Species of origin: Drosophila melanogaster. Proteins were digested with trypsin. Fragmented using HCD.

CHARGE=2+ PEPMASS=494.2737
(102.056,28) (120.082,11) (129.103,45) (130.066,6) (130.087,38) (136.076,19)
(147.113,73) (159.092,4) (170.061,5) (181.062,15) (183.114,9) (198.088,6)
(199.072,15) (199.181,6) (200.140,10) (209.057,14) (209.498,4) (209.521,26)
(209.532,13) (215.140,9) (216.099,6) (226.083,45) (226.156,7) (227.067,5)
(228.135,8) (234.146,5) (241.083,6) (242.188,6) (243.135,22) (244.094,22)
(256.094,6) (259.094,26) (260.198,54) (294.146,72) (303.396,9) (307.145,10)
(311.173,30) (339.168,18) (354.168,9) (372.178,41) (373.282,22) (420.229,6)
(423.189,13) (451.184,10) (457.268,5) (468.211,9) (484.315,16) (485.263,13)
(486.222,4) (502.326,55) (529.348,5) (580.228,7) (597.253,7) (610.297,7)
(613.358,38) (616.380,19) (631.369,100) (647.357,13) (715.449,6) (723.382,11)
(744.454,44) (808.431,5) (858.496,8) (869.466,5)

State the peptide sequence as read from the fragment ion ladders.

The precursor has m/z 494.2737 and charge 2+, which gives a neutral mass of 986.533 Da.

Starting from water plus a proton (19.018), the y series reads from the C-terminus:
y1 147.113: +128.095 = K
y2 260.198: +113.085 = L/I
y3 373.282: +113.084 = L/I
y4 502.326: +129.044 = E
y5 631.369: +129.043 = E
y6 744.454: +113.085 = L/I
y7 858.496: +114.042 = N
From the last y ion up to MH+: 129.04 = E

b series read N-terminus first; origin at a proton (1.007):
b2 244.094: +243.087 = tentatively D + Q, or E + N, or G + W, order unknown
b4 486.222: +242.128 = tentatively E + L/I, or K + N, order unknown

We match the spectrum to ENIEEIIK, calculated mass 986.528 Da. Caveat: nothing in these steps tells L from I.

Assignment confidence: 99%
Peaks accounted for:
147.113,y1 +K
260.198,y2 +I
373.282,y3 +I
502.326,y4 +E
631.369,y5 +E
744.454,y6 +I
858.496,y7 +N
244.094,b2 +EN
486.222,b4 +IE
129.103,y1-H2O
130.087,y1-NH3
242.188,y2-H2O
484.315,y4-H2O
613.358,y5-H2O
226.083,b2-H2O
227.067,b2-NH3
339.168,b3-H2O
468.211,b4-H2O
597.253,b5-H2O
102.056,a1
216.099,a2
485.263,p-H2O++
200.140,internal NI-CO
215.140,internal IE-CO
228.135,internal NI
241.083,internal EE-H2O
243.135,internal IE
259.094,internal EE
354.168,internal IEE-H2O
372.178,internal IEE
Probably mixed in: IGTHSNLIVQLC[Carbamidomethyl]K/3 at m/z 494.94, with y2 307.145, y3 420.229, b6 610.297, y5 647.357, b7 723.382